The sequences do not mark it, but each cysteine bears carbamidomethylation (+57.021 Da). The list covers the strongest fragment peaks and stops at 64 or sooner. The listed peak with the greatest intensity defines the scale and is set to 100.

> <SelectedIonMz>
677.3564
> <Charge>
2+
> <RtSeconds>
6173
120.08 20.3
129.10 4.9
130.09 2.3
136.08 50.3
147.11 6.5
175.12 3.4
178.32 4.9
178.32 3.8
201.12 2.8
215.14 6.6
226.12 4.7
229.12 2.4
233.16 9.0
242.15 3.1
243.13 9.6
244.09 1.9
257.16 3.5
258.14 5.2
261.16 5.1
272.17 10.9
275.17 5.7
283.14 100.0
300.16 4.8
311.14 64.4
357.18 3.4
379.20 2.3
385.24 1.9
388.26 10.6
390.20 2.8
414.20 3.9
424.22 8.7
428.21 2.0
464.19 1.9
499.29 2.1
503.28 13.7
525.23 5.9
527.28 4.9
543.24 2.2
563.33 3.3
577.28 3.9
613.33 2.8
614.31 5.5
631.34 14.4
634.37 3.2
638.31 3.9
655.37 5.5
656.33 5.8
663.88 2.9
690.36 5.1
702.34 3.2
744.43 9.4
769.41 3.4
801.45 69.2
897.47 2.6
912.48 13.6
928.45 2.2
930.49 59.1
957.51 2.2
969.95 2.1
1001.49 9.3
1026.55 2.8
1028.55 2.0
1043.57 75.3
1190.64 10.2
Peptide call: YFLEGLQDLQK (near certain, 99%)
Molecular formula: C63H96N14O19
Calculated monoisotopic mass: 1352.6976 Da
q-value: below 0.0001
Measured neutral mass: 1352.698 Da
Explained peaks: 120.08 (imm. F), 129.10 (y1-H2O), 130.09 (y1-NH3), 136.08 (imm. Y), 147.11 (y1), 201.12 (internal-DL-CO), 215.14 (internal-LE-CO), 229.12 (internal-DL), 233.16 (internal-FL-CO), 242.15 (internal-LQ), 243.13 (internal-LE), 244.09 (internal-QD), 257.16 (y2-H2O), 258.14 (y2-NH3), 261.16 (internal-FL), 275.17 (y2), 283.14 (a2), 300.16 (internal-LEG), 311.14 (b2), 357.18 (internal-LQD), 388.26 (y3), 390.20 (internal-FLE), 414.20 (internal-GLQD), 424.22 (b3), 428.21 (internal-EGLQ), 503.28 (y4), 613.33 (y5-H2O), 614.31 (y5-NH3), 631.34 (y5), 744.43 (y6), 801.45 (y7), 912.48 (y8-H2O), 930.49 (y8), 1026.55 (y9-NH3), 1043.57 (y9), 1190.64 (y10)

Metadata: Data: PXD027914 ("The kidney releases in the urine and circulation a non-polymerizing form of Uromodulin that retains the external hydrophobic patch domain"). Peptides were generated by digestion with trypsin. Fragmentation method: HCD.